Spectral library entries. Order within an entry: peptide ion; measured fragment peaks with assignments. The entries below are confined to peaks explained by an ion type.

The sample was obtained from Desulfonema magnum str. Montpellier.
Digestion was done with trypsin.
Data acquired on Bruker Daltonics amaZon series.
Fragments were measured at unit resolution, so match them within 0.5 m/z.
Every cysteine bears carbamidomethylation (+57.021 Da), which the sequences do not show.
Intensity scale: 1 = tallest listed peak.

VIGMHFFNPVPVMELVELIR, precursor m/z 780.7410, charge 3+
mz 288.2 | RelativeIntensity 0.162 | assignment y(2)
mz 522.7 | RelativeIntensity 0.100 | assignment b(9)++
mz 530.4 | RelativeIntensity 0.322 | assignment y(4)
mz 571.8 | RelativeIntensity 0.595 | assignment b(10)++
mz 599.9 | RelativeIntensity 0.599 | assignment y(10)++
mz 629.5 | RelativeIntensity 0.140 | assignment y(5)
mz 800.1 | RelativeIntensity 0.046 | assignment b(14)++
mz 856.4 | RelativeIntensity 0.309 | assignment b(15)++
mz 906.2 | RelativeIntensity 0.335 | assignment b(16)++
mz 946.5 | RelativeIntensity 0.162 | assignment b(8)
mz 1043.6 | RelativeIntensity 0.079 | assignment b(9)
mz 1083.7 | RelativeIntensity 0.265 | assignment b(19)++ or y(9)-H2O
mz 1114.7 | RelativeIntensity 0.266 | assignment a(10)
mz 1142.7 | RelativeIntensity 0.146 | assignment b(10)
mz 1198.9 | RelativeIntensity 0.401 | assignment y(10)
mz 2053.1 | RelativeIntensity 1.000 | assignment b(18)
Posterior probability: 0.99

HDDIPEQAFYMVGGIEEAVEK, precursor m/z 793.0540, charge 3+
mz 276.0 | RelativeIntensity 0.103 | assignment y(2)
mz 375.3 | RelativeIntensity 0.149 | assignment y(3)
mz 575.3 | RelativeIntensity 0.171 | assignment y(5)
mz 608.8 | RelativeIntensity 0.108 | assignment b(10)++
mz 674.2 | RelativeIntensity 0.120 | assignment b(11)++
mz 704.4 | RelativeIntensity 0.174 | assignment y(6)
mz 723.8 | RelativeIntensity 0.675 | assignment b(12)++
mz 752.4 | RelativeIntensity 0.550 | assignment b(13)++
mz 780.8 | RelativeIntensity 0.210 | assignment b(14)++
mz 787.0 | RelativeIntensity 0.349 | assignment precursor-H2O+++
mz 817.4 | RelativeIntensity 0.396 | assignment y(7)
mz 857.6 | RelativeIntensity 0.072 | assignment y(8)-NH3
mz 874.5 | RelativeIntensity 0.760 | assignment y(8)
mz 900.6 | RelativeIntensity 0.078 | assignment y(16)++
mz 931.6 | RelativeIntensity 0.433 | assignment y(9)
mz 966.6 | RelativeIntensity 0.203 | assignment b(17)++
mz 1002.4 | RelativeIntensity 0.340 | assignment b(18)++
mz 1051.9 | RelativeIntensity 0.335 | assignment b(19)++
mz 1116.1 | RelativeIntensity 0.199 | assignment b(20)++
mz 1673.6 | RelativeIntensity 1.000 | assignment b(15)
mz 1802.8 | RelativeIntensity 0.435 | assignment b(16)
Posterior probability: 0.99